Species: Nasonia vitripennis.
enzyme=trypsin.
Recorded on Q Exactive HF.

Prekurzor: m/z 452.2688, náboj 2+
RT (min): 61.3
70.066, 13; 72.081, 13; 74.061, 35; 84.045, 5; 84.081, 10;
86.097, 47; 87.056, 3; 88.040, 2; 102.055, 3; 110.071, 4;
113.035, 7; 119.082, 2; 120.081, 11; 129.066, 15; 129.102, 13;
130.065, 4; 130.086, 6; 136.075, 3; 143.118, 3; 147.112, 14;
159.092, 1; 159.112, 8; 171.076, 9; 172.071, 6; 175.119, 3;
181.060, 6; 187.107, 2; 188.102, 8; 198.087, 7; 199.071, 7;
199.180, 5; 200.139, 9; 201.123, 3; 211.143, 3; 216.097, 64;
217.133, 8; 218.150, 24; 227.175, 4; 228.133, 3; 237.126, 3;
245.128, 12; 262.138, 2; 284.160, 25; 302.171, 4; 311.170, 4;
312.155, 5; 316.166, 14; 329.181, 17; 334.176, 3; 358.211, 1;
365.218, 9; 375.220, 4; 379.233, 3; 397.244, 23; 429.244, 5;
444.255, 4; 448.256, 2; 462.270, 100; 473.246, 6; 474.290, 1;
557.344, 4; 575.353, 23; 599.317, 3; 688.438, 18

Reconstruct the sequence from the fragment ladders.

Neutral precursor mass: 902.523 Da, from m/z 452.2688 at charge 2+.

The y series is read from the C-terminus and starts from water plus a proton (19.018):
y1 147.112: +128.094 = K
y2 218.150: +71.038 = A
y3 365.218: +147.068 = F
y4 462.270: +97.052 = P
y5 575.353: +113.083 = L/I
y6 688.438: +113.085 = L/I
Mass difference, last y ion to MH+: 215.09 = tentatively N + T, or Q + S, order unknown

b series from the N-terminal end, starting value H+ (1.007):
b2 216.097: +215.090 = tentatively N + T, or Q + S, order unknown
b3 329.181: +113.084 = L/I

So far the sequence reads [gap 215.090]LLPFAK, with masses in place of the unread parts. I and L are not distinguished.

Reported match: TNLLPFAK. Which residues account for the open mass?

TN weighs 215.091, for the gap of 215.090.
The peptide's calculated mass is 902.523 Da.

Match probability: 0.99
Peak assignments: 70.066 [immonium P], 74.061 [a1], 84.081 [immonium K-17], 86.097 [immonium L/I], 87.056 [immonium N], 120.081 [immonium F], 129.102 [y1-18], 130.086 [y1-17], 147.112 [y1], 188.102 [a2], 198.087 [b2-18], 199.071 [b2-17], 199.180 [internal-LL-28], 200.139 [y2-18], 201.123 [y2-17], 211.143 [internal-LP], 216.097 [b2], 217.133 [internal-PF-28], 218.150 [y2], 227.175 [internal-LL], 228.133 [internal-NL], 245.128 [internal-PF], 311.170 [b3-18], 312.155 [b3-17], 316.166 [internal-PFA], 329.181 [b3], 358.211 [internal-LPF], 365.218 [y3], 462.270 [y4], 575.353 [y5], 688.438 [y6]